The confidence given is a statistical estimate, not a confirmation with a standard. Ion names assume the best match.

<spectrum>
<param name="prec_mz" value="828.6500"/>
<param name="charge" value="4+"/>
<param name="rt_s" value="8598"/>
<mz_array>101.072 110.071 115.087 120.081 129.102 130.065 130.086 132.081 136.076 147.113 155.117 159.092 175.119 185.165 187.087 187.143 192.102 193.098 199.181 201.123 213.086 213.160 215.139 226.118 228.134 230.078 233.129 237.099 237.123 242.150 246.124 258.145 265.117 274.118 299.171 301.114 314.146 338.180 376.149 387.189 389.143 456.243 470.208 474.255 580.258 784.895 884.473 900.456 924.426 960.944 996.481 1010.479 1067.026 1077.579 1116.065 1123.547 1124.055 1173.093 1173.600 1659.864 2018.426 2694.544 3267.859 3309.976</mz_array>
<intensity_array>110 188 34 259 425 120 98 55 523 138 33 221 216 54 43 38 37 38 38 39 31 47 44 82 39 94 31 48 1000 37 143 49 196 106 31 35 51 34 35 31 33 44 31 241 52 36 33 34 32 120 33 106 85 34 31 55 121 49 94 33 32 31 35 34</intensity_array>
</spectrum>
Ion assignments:
147.113 → y1+ +K
474.255 → y4+ +PTE
960.944 → y16++
1010.479 → y17++ +V
1067.026 → y18++ +L
1123.547 → y19++ +I
1173.093 → y20++ +V
265.117 → b2+ +TY
129.102 → y1-H2O+
130.086 → y1-NH3+
258.145 → y2-H2O+
456.243 → y4-H2O+
237.123 → a2+
185.165 → VI-CO internal
213.160 → VI internal
228.134 → QV internal
230.078 → DN internal
246.124 → SW-CO internal
274.118 → SW internal
299.171 → AQV internal
301.114 → DNA internal
314.146 → NAQ internal
389.143 → SWD internal
101.072 → Imm-Q
136.076 → Imm-Y
159.092 → Imm-W
1124.055 → y19++ iso1
1173.600 → y20++ iso1
Assignment: TYSWDNAQVILVGNKC[+57.0215]DMEEERVVPTEK via the M+1 peak
Estimated confidence: highly likely, 90%
Bond coverage: 8 of 27
Precursor neutral mass: 3310.571 Da (M+1 peak)

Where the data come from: The biological source of the sample is Homo sapiens. Recorded for this sample: material: primary fibroblasts; treatment: interleukin 1-beta; extract: cytoplasmic fraction; method: Q Exactive, data-dependent, label-free. Protease for the digest: trypsin. Frag. method: HCD.